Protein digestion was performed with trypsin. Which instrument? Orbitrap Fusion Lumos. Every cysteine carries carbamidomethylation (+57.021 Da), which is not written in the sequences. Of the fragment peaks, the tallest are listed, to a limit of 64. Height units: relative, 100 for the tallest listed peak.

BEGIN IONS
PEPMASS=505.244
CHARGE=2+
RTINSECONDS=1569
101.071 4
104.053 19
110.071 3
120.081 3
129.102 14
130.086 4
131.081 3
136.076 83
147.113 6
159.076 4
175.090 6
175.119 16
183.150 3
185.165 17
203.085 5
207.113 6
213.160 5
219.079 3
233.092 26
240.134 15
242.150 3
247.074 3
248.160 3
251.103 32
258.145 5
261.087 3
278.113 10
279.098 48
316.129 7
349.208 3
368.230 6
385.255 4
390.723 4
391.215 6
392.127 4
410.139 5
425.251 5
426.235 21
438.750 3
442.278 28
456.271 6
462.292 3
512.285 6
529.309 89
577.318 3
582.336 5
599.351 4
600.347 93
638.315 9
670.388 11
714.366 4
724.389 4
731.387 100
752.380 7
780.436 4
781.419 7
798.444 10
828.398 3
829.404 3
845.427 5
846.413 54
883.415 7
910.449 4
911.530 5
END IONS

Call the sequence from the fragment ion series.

The precursor at m/z 505.244, charge 2+, has a neutral mass of 1008.473 Da.

Start at 19.018 (water plus a proton) and follow the y series from the C-terminus:
y1 175.119: +156.101 = R
y3 385.255: +210.136 = a gap (could be L/I + P, in either order)
y4 442.278: +57.023 = G
y5 529.309: +87.031 = S
y6 600.347: +71.038 = A
y7 731.387: +131.040 = M
y8 846.413: +115.026 = possibly D
MH+ - last y ion: 163.07 = Y

Reading from the N-terminal end, the b series starts at a proton (1.007):
b2 279.098: +278.091 = a gap (could be D + Y, or F + M, or M + M(+15.99), in either order)
b3 410.139: +131.041 = M

Reading, N- to C-terminus: Y[115.026 Da]MASG[210.136 Da]R (unresolved stretches are given as masses).

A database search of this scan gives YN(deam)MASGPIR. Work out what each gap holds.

- N(deam): calculated 115.027, observed 115.026
- PI: calculated 210.137, observed 210.136
Its calculated mass is 1008.470 Da, and the precursor gives 1008.473.

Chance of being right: 0.98
Peak identities: y1 175.119 | y3 385.255 | y4 442.278 | y5 529.309 | y6 600.347 | y7 731.387 | y8 846.413 | b2 279.098 | b3 410.139 | y3-NH3 368.230 | y4-NH3 425.251 | y5-NH3 512.285 | y6-H2O 582.336 | y7-NH3 714.366 | y8-H2O 828.398 | b2-H2O 261.087 | b3-H2O 392.127 | a2 251.103 | internal-AS-CO 131.081 | internal-AS 159.076 | internal-MA-CO 175.090 | internal-MA 203.085 | internal-N(deam)M-CO 219.079 | internal-N(deam)M 247.074 | imm(M) 104.053 | imm(Y) 136.076